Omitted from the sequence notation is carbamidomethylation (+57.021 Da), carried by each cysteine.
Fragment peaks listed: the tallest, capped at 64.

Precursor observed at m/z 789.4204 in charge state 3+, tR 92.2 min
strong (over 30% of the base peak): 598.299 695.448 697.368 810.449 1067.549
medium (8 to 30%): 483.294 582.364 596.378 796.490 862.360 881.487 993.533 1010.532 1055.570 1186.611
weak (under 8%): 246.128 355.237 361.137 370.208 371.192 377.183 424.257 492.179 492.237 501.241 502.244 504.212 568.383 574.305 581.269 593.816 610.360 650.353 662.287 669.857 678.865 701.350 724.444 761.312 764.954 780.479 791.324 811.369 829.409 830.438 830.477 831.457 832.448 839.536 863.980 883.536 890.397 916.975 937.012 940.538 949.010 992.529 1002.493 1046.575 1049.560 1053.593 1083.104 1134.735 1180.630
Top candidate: ILQQLVTSGDMIGEALVPYYR
Confidence in the match: firm, 99%
Error: +1.8 ppm | Cleavages seen: 16 of 20 | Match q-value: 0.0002
Ions assigned: 501.241 y3+, 598.299 y4+, 697.368 y5+, 810.449 y6+, 881.487 y7+, 1010.532 y8+, 1067.549 y9+, 1180.630 y10+, 355.237 b3+, 483.294 b4+, 596.378 b5+, 695.448 b6+, 796.490 b7+, 883.536 b8+, 940.538 b9+, 1055.570 b10+, 1186.611 b11+, 581.269 y4-NH3+, 992.529 y8-H2O+, 1049.560 y9-H2O+, 568.383 a5+, 361.137 int. TSGD, 370.208 int. LQQ, 371.192 int. IGEA

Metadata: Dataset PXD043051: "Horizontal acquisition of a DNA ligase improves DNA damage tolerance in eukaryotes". Organism of origin: Adineta vaga. Sample details: material: whole animal soluble protein extract. Proteins were subjected to digestion with trypsin. Instrument = timsTOF Pro.